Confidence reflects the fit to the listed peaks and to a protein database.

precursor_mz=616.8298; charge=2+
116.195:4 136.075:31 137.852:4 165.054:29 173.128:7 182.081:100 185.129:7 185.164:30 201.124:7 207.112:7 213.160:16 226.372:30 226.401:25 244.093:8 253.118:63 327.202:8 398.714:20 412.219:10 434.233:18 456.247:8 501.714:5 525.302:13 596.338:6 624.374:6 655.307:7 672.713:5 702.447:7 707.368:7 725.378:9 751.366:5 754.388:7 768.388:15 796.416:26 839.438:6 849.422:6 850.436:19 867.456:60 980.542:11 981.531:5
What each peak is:
- 136.075: imm. Y
- 182.081: y1
- 185.129: int. AL
- 185.164: a2
- 213.160: b2
- 244.093: int. NE
- 253.118: y2
- 327.202: b3
- 412.219: int. PTAAA
- 456.247: b4
- 525.302: int. PTAAAL
- 707.368: b7-H2O
- 725.378: b7
- 796.416: b8
- 850.436: b9-NH3
- 867.456: b9
- 980.542: b10
Candidate: VINEPTAAALAY
Confidence: 99%
Calculated monoisotopic mass: 1231.6449 Da | Precursor error: +0.2 ppm | Cleavages seen: 8 of 11 | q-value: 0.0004 | Source protein: Stress-70 protein, mitochondrial (HSPA9, P38646) | Protein's organism: Homo sapiens | Observed mass: 1231.645 Da | Order not fixed by the main ion series: V1-I2, P5-A7

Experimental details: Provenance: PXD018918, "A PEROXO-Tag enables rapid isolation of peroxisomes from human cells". The sample derives from Homo sapiens. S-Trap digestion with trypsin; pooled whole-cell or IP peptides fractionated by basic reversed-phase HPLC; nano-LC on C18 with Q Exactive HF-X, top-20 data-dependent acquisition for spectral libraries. Conditions of this sample: strain: HEK293T; material: whole-cell lysate; extract: none (whole-cell digest); pool: Control-PEROXO and HA-PEROXO cells combined, high pH fractionated. Peptides were generated by digestion with trypsin. Instrument for these spectra: Q Exactive HF-X.